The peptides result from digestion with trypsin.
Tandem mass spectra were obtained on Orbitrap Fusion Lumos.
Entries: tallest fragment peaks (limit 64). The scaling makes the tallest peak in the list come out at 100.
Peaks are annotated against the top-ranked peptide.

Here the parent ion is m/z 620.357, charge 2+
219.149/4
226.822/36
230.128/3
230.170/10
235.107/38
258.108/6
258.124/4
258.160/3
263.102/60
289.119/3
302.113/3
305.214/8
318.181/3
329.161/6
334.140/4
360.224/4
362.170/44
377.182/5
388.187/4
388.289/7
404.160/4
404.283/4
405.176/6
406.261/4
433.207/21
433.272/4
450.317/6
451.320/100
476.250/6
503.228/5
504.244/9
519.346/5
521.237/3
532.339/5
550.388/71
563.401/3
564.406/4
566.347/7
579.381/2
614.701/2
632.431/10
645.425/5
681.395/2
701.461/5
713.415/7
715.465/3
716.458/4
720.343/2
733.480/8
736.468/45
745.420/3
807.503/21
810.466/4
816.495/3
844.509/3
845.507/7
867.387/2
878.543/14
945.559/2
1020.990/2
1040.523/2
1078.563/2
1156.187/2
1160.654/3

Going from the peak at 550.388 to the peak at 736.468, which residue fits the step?
A gap of 186.080 fits tryptophan (W), residue mass 186.079.

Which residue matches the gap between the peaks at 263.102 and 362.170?
Delta = 99.068; match: valine (V) (residue mass 99.068).

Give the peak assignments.
ion	m/z
y1	451.32
y2	550.39
y3	736.47
y4	807.50
y5	878.54
b2	263.10
b3	362.17
b4	433.21
b5	504.24
a2	235.11
a5	476.25
int. AW-CO	230.13
int. AW	258.12
int. FVA	318.18
int. AAW	329.16
whole tag	305.21

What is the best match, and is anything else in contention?
DFVAAWVK[+304.2071]
Match probability: 0.99

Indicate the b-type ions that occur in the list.
b2, b3, b4 and b5.

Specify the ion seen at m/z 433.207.
m/z 433.207 is assigned as b4, that is, the first 4 residues (DFVA), charge 1+.

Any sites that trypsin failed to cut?
None present.